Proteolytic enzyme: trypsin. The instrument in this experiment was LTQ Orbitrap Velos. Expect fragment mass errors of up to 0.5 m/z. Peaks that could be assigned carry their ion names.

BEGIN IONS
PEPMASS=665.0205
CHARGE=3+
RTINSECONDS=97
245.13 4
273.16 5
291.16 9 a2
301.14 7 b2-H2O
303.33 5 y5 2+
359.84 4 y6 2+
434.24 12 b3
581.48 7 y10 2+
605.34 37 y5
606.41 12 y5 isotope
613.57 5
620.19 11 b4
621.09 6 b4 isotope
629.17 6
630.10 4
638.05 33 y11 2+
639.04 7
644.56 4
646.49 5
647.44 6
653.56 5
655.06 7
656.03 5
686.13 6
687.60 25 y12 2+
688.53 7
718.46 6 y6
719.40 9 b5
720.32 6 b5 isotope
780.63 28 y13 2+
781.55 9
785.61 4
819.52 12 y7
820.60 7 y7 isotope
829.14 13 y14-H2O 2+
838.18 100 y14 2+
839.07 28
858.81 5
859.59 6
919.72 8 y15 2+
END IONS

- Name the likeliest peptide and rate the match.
  [Acetyl]-LYDWVLDNITIPVHPR
Chance of being right: 85%

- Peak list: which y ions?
  y5, y6, y7, y10, y11, y12, y13, y14 and y15.

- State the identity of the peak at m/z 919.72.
  Peak at m/z 919.72, assigned y15 2+: the last 15 residues (YDWVLDNITIPVHPR), charge 2+.

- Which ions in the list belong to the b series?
  b3, b4 and b5.

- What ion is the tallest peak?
  The signal at m/z 838.18 corresponds to y14 2+, namely the last 14 residues (DWVLDNITIPVHPR), charge 2+.